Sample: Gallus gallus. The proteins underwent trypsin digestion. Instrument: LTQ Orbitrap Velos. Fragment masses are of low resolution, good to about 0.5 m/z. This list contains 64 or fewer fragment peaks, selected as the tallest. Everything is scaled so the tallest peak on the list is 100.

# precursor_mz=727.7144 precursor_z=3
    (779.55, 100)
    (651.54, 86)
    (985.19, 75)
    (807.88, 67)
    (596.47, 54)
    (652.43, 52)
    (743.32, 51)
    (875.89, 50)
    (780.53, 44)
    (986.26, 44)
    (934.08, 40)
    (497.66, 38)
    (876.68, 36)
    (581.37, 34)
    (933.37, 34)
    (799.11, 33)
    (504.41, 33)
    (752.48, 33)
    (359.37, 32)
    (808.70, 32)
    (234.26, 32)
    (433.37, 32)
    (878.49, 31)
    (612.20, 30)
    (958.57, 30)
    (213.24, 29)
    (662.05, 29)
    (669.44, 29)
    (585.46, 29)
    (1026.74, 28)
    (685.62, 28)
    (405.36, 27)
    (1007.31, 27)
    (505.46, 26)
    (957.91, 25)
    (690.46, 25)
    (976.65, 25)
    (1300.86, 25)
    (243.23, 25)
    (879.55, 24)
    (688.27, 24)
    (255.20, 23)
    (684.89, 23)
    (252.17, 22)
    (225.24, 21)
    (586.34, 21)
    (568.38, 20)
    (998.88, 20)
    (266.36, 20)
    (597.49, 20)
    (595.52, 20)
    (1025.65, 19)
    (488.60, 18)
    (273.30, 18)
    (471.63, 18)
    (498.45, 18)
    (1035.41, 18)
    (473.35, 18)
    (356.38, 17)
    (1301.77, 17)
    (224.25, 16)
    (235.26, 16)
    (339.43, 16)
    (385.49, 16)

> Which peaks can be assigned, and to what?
{"405.36": "y3+", "504.41": "y4+", "651.54": "y5+", "779.55": "y6+", "878.49": "y7+", "1025.65": "y8+", "1300.86": "y11+", "985.19": "y17++", "690.46": "y18+++", "213.24": "b2+", "780.53": "y6+ iso1", "1301.77": "y11+ iso1"}

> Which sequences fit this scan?
IVGC(+57.02)SVHKGFAFVQFVTER
Confidence: 99%
Other possibilities: none